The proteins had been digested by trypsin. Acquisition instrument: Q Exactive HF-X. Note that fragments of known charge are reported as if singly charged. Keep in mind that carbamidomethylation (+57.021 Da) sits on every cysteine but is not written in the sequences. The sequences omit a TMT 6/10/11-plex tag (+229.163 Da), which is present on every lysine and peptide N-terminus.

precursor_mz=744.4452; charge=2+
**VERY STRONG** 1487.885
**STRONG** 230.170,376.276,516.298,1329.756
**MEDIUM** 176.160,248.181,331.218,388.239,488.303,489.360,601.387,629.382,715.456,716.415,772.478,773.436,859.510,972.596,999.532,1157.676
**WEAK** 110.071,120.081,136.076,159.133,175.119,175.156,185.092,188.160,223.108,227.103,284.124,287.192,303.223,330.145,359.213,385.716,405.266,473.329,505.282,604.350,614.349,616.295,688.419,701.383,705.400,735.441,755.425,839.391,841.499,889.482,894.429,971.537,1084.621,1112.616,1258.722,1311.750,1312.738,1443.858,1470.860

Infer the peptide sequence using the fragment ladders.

The precursor, m/z 744.4452 with charge state 2+, has neutral mass 1486.876 Da.

The y series is read from the C-terminus and starts from water plus a proton (19.018):
y1 376.276: +357.258 = K(+229.16)
y2 489.360: +113.084 = L/I
y4 715.456: +226.096 = a gap that fits E + P (order open)
y5 772.478: +57.022 = G
y6 859.510: +87.032 = S
y7 972.596: +113.086 = L/I
y9 1157.676: +185.080 = a gap that fits A + N, or G + Q (order open)
Gap between the last y ion and the whole peptide (MH+): 330.21 = T with the terminal +229.16

b fragments, read from the N-terminus, starting with one proton (1.007):
b1 331.218: +330.211 = T with the terminal +229.16
b2 388.239: +57.021 = G
b3 516.298: +128.059 = Q
b4 629.382: +113.084 = L/I
b5 716.415: +87.033 = S
b6 773.436: +57.021 = G
b8 999.532: +226.096 = a gap that fits E + P (order open)
b9 1112.616: +113.084 = L/I
How far from the last b ion to MH+ minus water? 357.26 = K(+229.16)

From these steps alone: TGQLSG[226.096]LK. L is written for L/I.

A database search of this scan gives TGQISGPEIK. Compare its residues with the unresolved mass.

- PE: calculated 226.095, observed 226.096
Total: 1486.876 Da calculated, 1486.876 Da from the precursor.

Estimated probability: 99%
Peak labels: 376.276 = y1, 489.360 = y2, 715.456 = y4, 772.478 = y5, 859.510 = y6, 972.596 = y7, 1157.676 = y9, 331.218 = b1, 388.239 = b2, 516.298 = b3, 629.382 = b4, 716.415 = b5, 773.436 = b6, 999.532 = b8, 1112.616 = b9, 841.499 = y6-H2O, 755.425 = b6-H2O, 303.223 = a1, 488.303 = a3, 601.387 = a4, 688.419 = a5, 971.537 = a8, 1084.621 = a9, 735.441 = prec-H2O(2+), 1487.885 = prec, 284.124 = int GPE, 230.170 = intact tag